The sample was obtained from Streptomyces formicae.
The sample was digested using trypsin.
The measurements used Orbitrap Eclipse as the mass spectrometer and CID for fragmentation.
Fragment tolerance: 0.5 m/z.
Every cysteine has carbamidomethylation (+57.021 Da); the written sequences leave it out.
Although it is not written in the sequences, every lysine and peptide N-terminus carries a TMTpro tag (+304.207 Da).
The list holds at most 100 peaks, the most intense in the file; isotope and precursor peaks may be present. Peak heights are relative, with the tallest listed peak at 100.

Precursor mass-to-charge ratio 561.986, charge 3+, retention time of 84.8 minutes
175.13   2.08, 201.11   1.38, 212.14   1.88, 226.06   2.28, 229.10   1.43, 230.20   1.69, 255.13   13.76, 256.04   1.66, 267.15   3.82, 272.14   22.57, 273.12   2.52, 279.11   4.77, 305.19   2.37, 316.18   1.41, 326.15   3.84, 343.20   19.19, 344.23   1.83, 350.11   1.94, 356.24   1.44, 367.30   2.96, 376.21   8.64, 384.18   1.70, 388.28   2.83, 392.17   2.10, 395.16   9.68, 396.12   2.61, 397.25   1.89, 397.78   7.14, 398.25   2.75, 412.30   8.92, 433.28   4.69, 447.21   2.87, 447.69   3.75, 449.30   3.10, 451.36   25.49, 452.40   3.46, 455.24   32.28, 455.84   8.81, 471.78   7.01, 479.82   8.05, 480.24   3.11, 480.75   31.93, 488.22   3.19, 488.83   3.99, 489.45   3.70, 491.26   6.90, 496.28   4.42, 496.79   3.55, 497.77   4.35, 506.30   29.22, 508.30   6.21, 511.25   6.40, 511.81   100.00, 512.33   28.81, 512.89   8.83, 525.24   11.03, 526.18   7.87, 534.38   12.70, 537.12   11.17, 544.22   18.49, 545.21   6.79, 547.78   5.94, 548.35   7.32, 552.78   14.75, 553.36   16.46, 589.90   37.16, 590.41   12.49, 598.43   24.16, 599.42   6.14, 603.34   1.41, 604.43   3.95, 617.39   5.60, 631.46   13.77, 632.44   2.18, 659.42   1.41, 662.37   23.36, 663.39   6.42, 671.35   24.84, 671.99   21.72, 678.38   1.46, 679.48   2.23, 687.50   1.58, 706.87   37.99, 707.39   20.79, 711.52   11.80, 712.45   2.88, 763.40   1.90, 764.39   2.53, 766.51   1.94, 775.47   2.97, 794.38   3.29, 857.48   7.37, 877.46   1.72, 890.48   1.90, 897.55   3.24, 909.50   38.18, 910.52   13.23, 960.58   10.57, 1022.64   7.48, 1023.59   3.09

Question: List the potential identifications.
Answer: IAAAYDLVGYAPR (99%)

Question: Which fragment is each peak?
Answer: 175.13: y1 | 272.14: y2 | 343.20: y3 | 506.30: y4 | 662.37: y6 | 775.47: y7 | 388.28: y7++ | 890.48: y8 | 598.43: y11++ | 631.46: b4 | 909.50: b6 | 455.24: b6++ | 1022.64: b7 | 511.81: b7++ | 589.90: b9++ | 671.35: b10++ | 706.87: b11++ | 255.13: y2-NH3 | 326.15: y3-NH3 | 632.44: b4 isotope | 663.39: y6 isotope | 910.52: b6 isotope | 1023.59: b7 isotope

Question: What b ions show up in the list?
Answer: b4, b6, b7, b9, b10 and b11.